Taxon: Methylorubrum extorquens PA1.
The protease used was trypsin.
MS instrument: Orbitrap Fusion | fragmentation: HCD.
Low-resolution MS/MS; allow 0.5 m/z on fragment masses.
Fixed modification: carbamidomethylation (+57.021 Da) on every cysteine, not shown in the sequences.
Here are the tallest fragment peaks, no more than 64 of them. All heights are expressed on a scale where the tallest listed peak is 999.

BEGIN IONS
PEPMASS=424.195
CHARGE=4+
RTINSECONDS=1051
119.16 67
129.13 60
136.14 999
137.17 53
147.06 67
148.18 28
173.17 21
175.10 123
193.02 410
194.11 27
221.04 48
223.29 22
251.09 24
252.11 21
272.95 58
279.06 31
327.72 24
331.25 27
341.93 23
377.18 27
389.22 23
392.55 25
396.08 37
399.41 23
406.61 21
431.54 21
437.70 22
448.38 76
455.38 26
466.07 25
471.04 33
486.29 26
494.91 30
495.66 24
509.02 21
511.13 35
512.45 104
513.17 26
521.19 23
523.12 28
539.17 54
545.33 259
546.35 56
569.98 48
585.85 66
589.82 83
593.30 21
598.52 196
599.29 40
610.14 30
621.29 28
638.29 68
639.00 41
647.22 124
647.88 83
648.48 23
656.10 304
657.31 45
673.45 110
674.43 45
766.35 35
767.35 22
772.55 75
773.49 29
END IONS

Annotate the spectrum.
{"imm(Y)": 136.14, "y(1)+": 175.10, "a(2)+": 193.02, "y(3)+": 377.18, "y(4)+": 448.38, "y(9)++": 512.45, "y(5)+": 545.33, "y(5)+ isotope": 546.35, "y(11)++": 598.52, "y(12)-H2O++ or y(12)-NH3++": 647.22, "y(12)++": 656.10, "y(6)+": 673.45, "y(6)+ isotope": 674.43, "y(7)+": 772.55, "y(7)+ isotope": 773.49}

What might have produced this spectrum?
1. YGYDGDNHVKPASDR (prob. 99%)

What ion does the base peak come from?
m/z 136.14 corresponds to imm(Y), i.e. the immonium ion of tyrosine.